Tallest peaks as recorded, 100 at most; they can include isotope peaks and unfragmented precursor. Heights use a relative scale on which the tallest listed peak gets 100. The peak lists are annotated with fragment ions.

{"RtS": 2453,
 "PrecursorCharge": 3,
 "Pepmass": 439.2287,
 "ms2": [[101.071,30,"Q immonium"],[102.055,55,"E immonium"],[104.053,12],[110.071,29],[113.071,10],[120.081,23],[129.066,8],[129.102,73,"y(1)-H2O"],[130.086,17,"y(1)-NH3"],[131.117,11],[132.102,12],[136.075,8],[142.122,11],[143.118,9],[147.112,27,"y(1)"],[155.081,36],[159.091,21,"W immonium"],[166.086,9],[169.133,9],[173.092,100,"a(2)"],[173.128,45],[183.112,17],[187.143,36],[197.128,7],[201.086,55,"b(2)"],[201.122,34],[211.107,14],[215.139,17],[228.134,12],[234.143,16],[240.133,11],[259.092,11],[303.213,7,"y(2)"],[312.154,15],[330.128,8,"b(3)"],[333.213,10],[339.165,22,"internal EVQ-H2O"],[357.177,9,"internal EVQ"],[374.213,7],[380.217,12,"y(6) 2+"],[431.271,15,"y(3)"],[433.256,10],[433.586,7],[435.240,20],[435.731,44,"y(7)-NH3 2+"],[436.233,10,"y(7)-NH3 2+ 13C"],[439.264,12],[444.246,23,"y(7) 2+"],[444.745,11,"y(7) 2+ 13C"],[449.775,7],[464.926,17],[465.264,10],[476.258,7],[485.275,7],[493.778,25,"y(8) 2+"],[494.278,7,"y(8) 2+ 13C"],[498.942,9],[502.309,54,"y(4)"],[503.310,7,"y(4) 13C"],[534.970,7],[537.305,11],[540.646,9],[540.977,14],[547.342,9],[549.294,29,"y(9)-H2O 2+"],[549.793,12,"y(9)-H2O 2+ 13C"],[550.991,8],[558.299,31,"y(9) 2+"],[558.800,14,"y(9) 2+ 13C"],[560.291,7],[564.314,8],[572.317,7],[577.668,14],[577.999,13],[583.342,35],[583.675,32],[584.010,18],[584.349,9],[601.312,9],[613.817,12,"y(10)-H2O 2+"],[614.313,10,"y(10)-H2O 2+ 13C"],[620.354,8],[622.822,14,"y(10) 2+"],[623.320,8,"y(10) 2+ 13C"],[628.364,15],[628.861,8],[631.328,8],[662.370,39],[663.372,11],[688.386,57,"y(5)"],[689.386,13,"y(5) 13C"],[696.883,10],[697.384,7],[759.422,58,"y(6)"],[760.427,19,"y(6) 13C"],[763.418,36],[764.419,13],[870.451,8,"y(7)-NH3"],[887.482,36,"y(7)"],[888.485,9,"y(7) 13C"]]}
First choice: AEEVQAWAQRK, probability 0.99
Modifications: none; Chemical formula: C57H90N18O18; Monoisotopic mass: 1314.6680 Da; Precursor mass error: -2.9 ppm; Explained intensity: 51%; Source protein: Small ribosomal subunit protein mS26 (MRPS26, Q9BYN8); Location: 143-153; Organism: Homo sapiens; Order not fixed by the main ion series: none

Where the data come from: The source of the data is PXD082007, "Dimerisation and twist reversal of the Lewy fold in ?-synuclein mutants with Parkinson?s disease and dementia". Biological source: Homo sapiens. Sample details: material: brain; extract: sarkosyl-insoluble fraction; method: label-free LC-MS/MS, Q Exactive Plus. Enzyme: trypsin. Fragmentation: HCD.